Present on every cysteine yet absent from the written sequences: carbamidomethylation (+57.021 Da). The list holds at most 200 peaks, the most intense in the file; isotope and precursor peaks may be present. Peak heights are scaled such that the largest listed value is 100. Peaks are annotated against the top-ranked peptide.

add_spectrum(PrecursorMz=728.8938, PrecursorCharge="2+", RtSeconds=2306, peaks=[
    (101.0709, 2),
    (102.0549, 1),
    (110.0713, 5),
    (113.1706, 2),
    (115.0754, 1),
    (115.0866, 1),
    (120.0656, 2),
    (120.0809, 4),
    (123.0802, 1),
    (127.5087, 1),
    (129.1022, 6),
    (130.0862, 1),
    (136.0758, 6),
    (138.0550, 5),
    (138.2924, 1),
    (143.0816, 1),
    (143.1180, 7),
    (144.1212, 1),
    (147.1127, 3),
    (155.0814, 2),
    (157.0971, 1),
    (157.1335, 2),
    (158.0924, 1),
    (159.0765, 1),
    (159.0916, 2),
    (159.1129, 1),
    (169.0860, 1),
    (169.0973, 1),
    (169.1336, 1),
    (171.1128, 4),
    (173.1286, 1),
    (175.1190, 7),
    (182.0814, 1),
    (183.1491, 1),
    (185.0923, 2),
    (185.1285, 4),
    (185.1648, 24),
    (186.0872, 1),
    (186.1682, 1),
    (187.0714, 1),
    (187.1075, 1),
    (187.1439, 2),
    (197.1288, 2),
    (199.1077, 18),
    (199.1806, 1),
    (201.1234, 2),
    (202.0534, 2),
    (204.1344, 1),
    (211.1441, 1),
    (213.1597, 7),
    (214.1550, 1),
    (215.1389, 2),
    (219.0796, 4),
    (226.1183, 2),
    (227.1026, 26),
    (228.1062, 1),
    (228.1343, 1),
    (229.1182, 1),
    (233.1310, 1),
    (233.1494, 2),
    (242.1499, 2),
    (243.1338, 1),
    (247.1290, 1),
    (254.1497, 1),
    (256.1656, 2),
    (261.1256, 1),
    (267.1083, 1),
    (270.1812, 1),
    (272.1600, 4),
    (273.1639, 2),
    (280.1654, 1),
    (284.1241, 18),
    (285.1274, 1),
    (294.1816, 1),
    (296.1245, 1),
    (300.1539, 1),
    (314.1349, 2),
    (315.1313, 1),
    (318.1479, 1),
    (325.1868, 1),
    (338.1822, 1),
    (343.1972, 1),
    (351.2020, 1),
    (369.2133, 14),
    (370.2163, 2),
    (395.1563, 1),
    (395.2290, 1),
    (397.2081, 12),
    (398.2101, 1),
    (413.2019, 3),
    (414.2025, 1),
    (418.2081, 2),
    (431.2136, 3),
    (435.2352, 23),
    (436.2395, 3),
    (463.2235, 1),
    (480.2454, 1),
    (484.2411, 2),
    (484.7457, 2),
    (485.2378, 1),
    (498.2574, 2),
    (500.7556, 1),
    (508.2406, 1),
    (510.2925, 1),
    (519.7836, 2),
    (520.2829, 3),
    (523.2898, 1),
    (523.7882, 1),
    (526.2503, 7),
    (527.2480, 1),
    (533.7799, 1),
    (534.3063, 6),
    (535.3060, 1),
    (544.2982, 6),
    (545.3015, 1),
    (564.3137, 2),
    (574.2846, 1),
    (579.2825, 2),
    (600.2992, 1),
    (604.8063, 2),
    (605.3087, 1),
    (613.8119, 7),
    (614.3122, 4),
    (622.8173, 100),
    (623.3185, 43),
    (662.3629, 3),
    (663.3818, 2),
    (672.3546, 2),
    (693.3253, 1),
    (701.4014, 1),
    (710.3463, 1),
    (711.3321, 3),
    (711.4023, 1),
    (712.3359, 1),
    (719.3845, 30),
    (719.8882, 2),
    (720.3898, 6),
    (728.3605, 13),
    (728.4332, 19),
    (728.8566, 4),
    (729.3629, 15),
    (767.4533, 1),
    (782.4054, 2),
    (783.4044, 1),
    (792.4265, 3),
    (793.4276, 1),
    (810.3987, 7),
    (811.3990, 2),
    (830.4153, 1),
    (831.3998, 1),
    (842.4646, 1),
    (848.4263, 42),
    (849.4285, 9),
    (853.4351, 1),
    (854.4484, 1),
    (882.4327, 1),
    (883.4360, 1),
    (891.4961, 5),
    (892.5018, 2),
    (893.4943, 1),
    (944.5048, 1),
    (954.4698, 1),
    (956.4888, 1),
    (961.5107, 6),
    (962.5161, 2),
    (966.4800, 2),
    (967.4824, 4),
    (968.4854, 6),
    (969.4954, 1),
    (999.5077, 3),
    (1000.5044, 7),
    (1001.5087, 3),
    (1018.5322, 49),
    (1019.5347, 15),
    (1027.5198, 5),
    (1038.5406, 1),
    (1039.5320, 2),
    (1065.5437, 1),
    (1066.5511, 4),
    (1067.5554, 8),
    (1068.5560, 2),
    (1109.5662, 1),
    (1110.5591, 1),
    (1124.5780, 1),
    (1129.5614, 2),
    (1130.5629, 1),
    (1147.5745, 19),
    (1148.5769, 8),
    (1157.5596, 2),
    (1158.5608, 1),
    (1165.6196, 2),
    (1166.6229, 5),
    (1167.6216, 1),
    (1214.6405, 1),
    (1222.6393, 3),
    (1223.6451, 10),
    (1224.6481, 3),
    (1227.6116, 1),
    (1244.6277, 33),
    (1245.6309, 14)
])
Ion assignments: [(175.1190, "y1"), (338.1822, "y2"), (435.2352, "y3"), (534.3063, "y4"), (662.3629, "y5"), (719.3845, "y6"), (848.4263, "y7"), (961.5107, "y8"), (1018.5322, "y9"), (1147.5745, "y10"), (1244.6277, "y11"), (622.8173, "y11^2+"), (672.3546, "y12^2+"), (213.1597, "b2"), (158.0924, "y1-17"), (418.2081, "y3-17"), (830.4153, "y7-18"), (831.3998, "y7-17"), (1129.5614, "y10-18"), (1227.6116, "y11-17"), (613.8119, "y11-18^2+"), (185.1648, "a2"), (143.1180, "internal GI-28"), (159.0765, "internal EG-28"), (169.1336, "internal VP-28"), (171.1128, "internal GI"), (186.0872, "internal GQ"), (187.0714, "internal EG"), (197.1288, "internal VP"), (199.1077, "internal PE-28"), (215.1389, "internal IE-28"), (227.1026, "internal PE"), (228.1343, "internal QV"), (243.1338, "internal IE"), (261.1256, "internal PY"), (284.1241, "internal PEG"), (300.1539, "internal EGI"), (315.1313, "internal EGQ"), (325.1868, "internal QVP"), (397.2081, "internal PEGI"), (526.2503, "internal PEGIE"), (101.0709, "imm. Q"), (102.0549, "imm. E"), (136.0758, "imm. Y"), (144.1212, "internal GI-28 iso1"), (186.1682, "a2 iso1"), (228.1062, "internal PE iso1"), (285.1274, "internal PEG iso1"), (398.2101, "internal PEGI iso1"), (436.2395, "y3 iso1"), (535.3060, "y4 iso1"), (614.3122, "y11-18^2+ iso1"), (623.3185, "y11^2+ iso1"), (720.3898, "y6 iso1"), (849.4285, "y7 iso1"), (962.5161, "y8 iso1"), (1019.5347, "y9 iso1"), (1130.5629, "y10-18 iso1"), (1148.5769, "y10 iso1"), (1245.6309, "y11 iso1")]
Ranked matches:
1. LVPEGIEGQVPYR (firm)
PTMs: none
Chemical formula: C66H105N17O20
Monoisotopic mass: 1455.7722 Da
Precursor mass error: +0.6 ppm
Bonds covered: 12 of 12
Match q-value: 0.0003
Protein's organism: Streptomyces albidoflavus
Residues the ladder does not order: none

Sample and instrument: The enzyme used for digestion was trypsin. Spectra were acquired by HCD fragmentation; the instrument was Orbitrap Exploris 480.